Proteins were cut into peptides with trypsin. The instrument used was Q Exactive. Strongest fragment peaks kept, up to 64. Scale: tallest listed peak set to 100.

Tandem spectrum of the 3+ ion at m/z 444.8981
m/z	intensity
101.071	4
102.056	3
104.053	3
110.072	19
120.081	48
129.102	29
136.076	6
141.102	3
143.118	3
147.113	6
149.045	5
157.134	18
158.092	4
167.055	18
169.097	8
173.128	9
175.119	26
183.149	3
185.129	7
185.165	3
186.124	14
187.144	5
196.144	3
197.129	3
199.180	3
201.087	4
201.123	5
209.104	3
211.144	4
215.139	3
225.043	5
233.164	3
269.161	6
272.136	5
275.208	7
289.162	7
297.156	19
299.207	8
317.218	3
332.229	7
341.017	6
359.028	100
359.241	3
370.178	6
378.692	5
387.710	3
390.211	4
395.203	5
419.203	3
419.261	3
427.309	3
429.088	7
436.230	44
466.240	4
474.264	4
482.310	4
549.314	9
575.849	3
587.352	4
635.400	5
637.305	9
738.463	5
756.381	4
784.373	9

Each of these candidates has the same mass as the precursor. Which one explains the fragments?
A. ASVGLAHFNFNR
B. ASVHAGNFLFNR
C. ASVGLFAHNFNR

Choose B, ASVHAGNFLFNR. Matched b and y ions per candidate: 3 for A, 8 for B and 3 for C.

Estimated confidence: 0.99
Identified fragments: imm H 110.072, imm F 120.081, y1-NH3 158.092, y1 175.119, y2-NH3 272.136, y2 289.162, b4 395.203, y3-NH3 419.203, y3 436.230, b5 466.240, y4 549.314, b7 637.305, a8 756.381, b8 784.373